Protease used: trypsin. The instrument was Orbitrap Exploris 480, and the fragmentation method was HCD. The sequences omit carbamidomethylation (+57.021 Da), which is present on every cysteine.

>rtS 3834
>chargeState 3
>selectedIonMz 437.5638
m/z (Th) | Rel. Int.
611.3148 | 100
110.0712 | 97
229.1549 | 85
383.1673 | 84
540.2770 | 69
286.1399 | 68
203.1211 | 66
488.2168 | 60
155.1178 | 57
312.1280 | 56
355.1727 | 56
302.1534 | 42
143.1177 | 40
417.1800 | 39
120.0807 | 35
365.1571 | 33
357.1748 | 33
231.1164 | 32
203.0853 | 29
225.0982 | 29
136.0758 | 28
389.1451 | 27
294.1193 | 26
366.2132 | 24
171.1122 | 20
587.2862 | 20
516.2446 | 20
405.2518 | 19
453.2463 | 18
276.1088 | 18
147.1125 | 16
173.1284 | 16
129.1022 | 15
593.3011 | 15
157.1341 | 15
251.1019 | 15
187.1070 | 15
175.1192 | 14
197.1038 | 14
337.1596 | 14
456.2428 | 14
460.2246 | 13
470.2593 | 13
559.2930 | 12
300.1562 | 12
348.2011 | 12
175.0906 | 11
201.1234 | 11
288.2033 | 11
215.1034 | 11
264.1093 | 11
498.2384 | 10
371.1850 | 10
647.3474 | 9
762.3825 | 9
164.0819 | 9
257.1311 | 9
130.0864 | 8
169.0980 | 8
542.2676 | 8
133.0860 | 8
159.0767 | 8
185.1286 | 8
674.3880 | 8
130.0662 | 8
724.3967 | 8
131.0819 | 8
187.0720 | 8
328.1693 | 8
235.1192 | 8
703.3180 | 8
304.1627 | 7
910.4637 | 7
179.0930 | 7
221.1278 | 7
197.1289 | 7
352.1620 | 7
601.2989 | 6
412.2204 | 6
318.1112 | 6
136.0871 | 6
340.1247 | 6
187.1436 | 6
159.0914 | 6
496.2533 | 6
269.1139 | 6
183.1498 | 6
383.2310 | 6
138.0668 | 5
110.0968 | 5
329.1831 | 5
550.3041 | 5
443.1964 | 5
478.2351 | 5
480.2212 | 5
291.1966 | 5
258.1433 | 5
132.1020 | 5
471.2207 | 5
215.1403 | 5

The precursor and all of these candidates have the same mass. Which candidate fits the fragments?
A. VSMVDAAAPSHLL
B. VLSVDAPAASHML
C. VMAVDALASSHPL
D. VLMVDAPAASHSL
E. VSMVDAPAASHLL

C, namely VMAVDALASSHPL. Matches (b and y ions) = 2 for A, 1 for B, 12 for C, 1 for D and 2 for E.

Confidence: 0.99
Fragment matches:
imm. H: 110.0712
y1: 132.1020
a2: 203.1211
y2: 229.1549
b2: 231.1164
internal-AVD: 286.1399
internal-SSH-H2O: 294.1193
internal-DAL: 300.1562
b3: 302.1534
internal-SSH: 312.1280
y3-H2O: 348.2011
internal-AVDA: 357.1748
y3: 366.2132
internal-ASSH: 383.1673
internal-MAVD: 417.1800
y4: 453.2463
b5-H2O: 498.2384
b5: 516.2446
y5: 540.2770
a6: 559.2930
b6: 587.2862
y6-H2O: 593.3011
y6: 611.3148
y7: 724.3967
y9: 910.4637